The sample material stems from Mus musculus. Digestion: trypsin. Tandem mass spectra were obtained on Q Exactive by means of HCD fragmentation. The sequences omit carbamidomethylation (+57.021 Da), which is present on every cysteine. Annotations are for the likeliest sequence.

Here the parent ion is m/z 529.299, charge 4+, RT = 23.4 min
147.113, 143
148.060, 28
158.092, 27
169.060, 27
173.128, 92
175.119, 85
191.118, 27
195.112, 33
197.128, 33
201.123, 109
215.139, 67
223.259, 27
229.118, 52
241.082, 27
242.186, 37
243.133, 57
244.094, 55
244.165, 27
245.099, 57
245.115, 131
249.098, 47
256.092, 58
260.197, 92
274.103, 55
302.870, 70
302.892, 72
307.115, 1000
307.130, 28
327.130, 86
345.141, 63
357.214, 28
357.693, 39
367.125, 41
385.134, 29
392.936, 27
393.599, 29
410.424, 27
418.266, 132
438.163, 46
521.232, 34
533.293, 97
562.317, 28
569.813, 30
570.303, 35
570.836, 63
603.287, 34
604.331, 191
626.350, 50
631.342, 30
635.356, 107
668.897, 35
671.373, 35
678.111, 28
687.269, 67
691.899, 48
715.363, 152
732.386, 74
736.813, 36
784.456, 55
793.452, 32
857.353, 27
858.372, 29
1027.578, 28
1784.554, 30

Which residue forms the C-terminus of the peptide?
K, that is, lysine.

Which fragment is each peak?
{"147.11": "y1 +K", "260.20": "y2 +I", "418.27": "y4 +SA", "533.29": "y5 +D", "604.33": "y6 +A", "732.39": "y7 +Q", "671.37": "b6", "784.46": "b7 +L", "1027.58": "b9 +KD", "570.84": "b10²⁺ +L", "635.36": "b11²⁺ +E", "691.90": "b12²⁺ +L", "242.19": "y2-H2O", "201.12": "y4-NH3²⁺", "715.36": "y7-NH3", "357.69": "y7-H2O²⁺", "562.32": "b10-NH3²⁺", "626.35": "b11-H2O²⁺", "256.09": "int. ADS-H2O", "274.10": "int. ADS", "345.14": "int. ADSA", "357.21": "int. DLK"}

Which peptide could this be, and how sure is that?
KKLEGDLKDLELQADSAIK
Confidence: 99%

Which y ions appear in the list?
y1, y2, y4, y5, y6 and y7.

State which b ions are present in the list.
b6, b7, b9, b10, b11 and b12.